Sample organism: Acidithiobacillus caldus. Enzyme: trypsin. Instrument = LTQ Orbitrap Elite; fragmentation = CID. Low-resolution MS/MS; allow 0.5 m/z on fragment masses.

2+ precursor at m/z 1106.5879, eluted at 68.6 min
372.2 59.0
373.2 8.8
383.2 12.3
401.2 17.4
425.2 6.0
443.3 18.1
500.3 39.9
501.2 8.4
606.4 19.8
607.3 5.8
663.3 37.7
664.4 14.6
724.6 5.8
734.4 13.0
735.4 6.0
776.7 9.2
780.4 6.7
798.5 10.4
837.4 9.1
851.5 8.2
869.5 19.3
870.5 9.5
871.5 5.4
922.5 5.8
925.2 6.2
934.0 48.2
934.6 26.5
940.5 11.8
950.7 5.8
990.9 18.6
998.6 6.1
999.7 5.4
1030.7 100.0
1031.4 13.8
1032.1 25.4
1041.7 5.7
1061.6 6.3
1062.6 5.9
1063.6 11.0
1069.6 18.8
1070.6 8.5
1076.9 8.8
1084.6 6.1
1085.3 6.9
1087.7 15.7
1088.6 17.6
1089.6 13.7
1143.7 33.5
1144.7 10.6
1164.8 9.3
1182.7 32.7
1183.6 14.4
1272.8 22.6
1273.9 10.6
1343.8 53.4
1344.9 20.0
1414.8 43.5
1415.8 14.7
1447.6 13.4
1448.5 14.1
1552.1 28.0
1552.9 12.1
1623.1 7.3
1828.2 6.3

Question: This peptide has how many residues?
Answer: The peptide is 20 residues long.

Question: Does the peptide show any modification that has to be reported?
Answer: No, none.

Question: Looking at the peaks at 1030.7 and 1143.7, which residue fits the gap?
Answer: Peak-to-peak difference 113.0; matches leucine or isoleucine (L/I), residue mass 113.1.

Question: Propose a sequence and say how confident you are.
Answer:
#1 MTLPFAHAAELPSYQGILPR | 0.99

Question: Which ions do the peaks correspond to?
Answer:
ion	m/z
y_9	1030.7
y_10	1143.7
y_11	1272.8
y_12	1343.8
y_13	1414.8
y_14	1552.1
y_14++	776.7
y_15	1623.1
y_17++	934.0
y_18++	990.9
b_4	443.3
b_7	798.5
b_8	869.5
b_9	940.5
b_10	1069.6
b_11	1182.7
b_17	1828.2
y_17-H2O++	925.2
y_19-H2O++	1032.1
b_4-H2O	425.2
b_7-H2O	780.4
b_8-H2O	851.5
b_9-H2O	922.5
b_8 isotope	870.5
b_10 isotope	1070.6
y_10 isotope	1144.7
b_11 isotope	1183.6
y_11 isotope	1273.9
y_12 isotope	1344.9
y_13 isotope	1415.8
y_14 isotope	1552.9

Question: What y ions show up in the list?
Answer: y9, y10, y11, y12, y13, y14, y15, y17 and y18.

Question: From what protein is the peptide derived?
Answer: Beta sliding clamp (BAE27_15090, A0A1E7YIX2), residues 179 to 198.

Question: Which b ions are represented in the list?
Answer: b4, b7, b8, b9, b10, b11 and b17.

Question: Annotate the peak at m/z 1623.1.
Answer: m/z 1623.1 is identified as y_15, representing the last 15 residues (AHAAELPSYQGILPR), charge 1+.